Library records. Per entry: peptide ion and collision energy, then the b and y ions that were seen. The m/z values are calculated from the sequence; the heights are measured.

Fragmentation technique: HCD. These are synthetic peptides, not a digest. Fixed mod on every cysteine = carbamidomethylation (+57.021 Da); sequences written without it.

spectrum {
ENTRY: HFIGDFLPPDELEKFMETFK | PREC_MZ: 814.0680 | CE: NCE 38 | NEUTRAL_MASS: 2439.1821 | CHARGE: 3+
M/Z INTENSITY assignment
147.113 26 y1
285.135 100 b2
294.181 25 y2
395.229 19 y3
398.219 19 b3
524.271 24 y4
530.263 1 y8^2+
570.267 55 b5
651.326 4 y10^2+
655.312 14 y5
691.343 2 b12^2+
717.336 74 b6
757.366 15 y12^2+
805.892 33 y13^2+
830.420 42 b7
930.475 15 y7
1059.518 13 y8
1172.602 6 y9
1301.645 6 y10
1416.672 5 y11
1513.724 9 y12
1610.777 7 y13
}

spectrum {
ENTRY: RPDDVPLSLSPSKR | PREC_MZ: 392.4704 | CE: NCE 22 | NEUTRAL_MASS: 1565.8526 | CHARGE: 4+
M/Z INTENSITY assignment
175.119 2 y1
242.611 3 b4^2+
244.153 3 y4^2+
254.161 2 b2
258.820 1 y7^3+
287.669 4 y5^2+
292.145 1 b5^2+
303.214 1 y2
328.866 81 y9^3+
340.672 2 b6^2+
344.211 2 y6^2+
369.188 3 b3
387.727 25 y7^2+
390.246 2 y3
444.269 24 y8^2+
484.215 100 b4
487.299 12 y4
492.795 89 y9^2+
542.330 1 y10^2+
574.331 12 y5
583.283 44 b5
687.415 6 y6
774.447 19 y7
887.531 3 y8
}

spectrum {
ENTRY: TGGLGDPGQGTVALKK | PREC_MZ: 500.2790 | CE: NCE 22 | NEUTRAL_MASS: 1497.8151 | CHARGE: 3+
M/Z INTENSITY assignment
147.113 1 y1
159.076 27 b2
216.098 19 b3
275.208 1 y2
329.182 17 b4
330.226 1 y6^2+
358.737 2 y7^2+
386.203 1 b5
388.292 1 y3
422.766 1 y8^2+
459.329 2 y4
499.803 100 y10^2+
501.230 18 b6
557.317 7 y11^2+
558.397 2 y5
585.828 100 y12^2+
642.370 17 y13^2+
655.305 2 b8
659.445 1 y6
670.880 85 y14^2+
699.391 41 y15^2+
716.466 7 y7
783.363 1 b9
840.385 1 b10
844.525 1 y8
901.547 1 y9
998.599 3 y10
}

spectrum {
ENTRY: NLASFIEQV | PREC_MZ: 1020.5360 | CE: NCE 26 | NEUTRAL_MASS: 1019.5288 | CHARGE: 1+
M/Z INTENSITY assignment
228.134 51 b2
246.145 29 y2
299.171 42 b3
375.187 23 y3
386.203 31 b4
488.271 25 y4
533.272 64 b5
635.340 21 y5
646.356 100 b6
722.372 18 y6
775.398 65 b7
793.409 14 y7
903.457 43 b8
}

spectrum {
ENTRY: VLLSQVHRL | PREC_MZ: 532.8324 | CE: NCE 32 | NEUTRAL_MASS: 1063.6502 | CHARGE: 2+
M/Z INTENSITY assignment
132.102 1 y1
213.160 60 b2
288.203 12 y2
326.244 5 b3
326.698 2 y5^2+
370.214 20 y6^2+
413.276 2 b4
425.262 23 y3
426.756 28 y7^2+
467.285 2 b8^2+
483.298 13 y8^2+
524.330 24 y4
541.334 2 b5
652.389 21 y5
739.421 100 y6
777.462 1 b7
852.505 99 y7
965.589 10 y8
}

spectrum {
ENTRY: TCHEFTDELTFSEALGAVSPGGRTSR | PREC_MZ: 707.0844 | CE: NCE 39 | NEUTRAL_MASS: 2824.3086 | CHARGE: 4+
M/Z INTENSITY assignment
175.119 34 y1
244.137 3 y7^3+
262.086 3 b2
262.151 4 y2
363.199 5 y3
365.701 12 y7^2+
409.217 16 y8^2+
458.752 14 y9^2+
494.270 19 y10^2+
510.690 4 b8^2+
522.781 100 y11^2+
528.187 4 b4
567.232 4 b9^2+
579.323 51 y12^2+
614.841 45 y13^2+
617.756 8 b10^2+
633.343 3 y6
679.363 23 y14^2+
722.879 51 y15^2+
730.395 12 y7
776.303 5 b6
796.413 23 y16^2+
817.427 9 y8
846.937 12 y17^2+
903.479 6 y18^2+
1020.373 24 b8
1044.554 7 y11
1133.457 10 b9
1234.505 6 b10
}

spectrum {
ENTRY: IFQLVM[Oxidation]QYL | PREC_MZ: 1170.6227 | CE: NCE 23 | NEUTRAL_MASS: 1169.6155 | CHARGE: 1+
M/Z INTENSITY assignment
389.218 11 b3
423.224 4 y3
502.302 16 b4
570.259 43 y4
601.371 32 b5
669.328 16 y5
748.406 36 b6
782.412 10 y6
876.465 57 b7
910.470 15 y7
1039.528 100 b8
1057.539 1 y8
}